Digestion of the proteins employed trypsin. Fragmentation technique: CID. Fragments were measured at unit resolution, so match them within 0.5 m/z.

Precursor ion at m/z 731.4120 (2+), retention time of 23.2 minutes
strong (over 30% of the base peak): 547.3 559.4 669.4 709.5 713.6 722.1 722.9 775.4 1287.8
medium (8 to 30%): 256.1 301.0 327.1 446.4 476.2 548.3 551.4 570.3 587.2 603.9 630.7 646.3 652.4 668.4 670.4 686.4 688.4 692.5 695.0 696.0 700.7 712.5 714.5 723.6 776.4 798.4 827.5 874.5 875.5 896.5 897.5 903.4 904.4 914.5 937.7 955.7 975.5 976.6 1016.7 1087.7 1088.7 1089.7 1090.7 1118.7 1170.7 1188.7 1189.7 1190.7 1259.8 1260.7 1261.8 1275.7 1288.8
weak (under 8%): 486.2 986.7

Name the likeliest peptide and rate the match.
1. AIAAYQRELATVR 99%

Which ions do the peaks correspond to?
b3 (256.1), b4 (327.1), y4 (446.4), y5 (559.4), y10++ (603.9), y6 (688.4), y12++ (696.0), parent-H2O++ (722.1), y7-NH3 (827.5), b8 (903.4), b8 isotope (904.4), b9 (1016.7), b10 (1087.7), b10 isotope (1088.7), b11-H2O (1170.7), b11 (1188.7), y10-NH3 (1189.7), y10-NH3 isotope (1190.7), y11-H2O or a12 (1259.8), y11-NH3 (1260.7), y11-NH3 isotope (1261.8), b12 (1287.8), b12 isotope (1288.8)

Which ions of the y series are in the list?
y4, y5, y6, y10 and y12.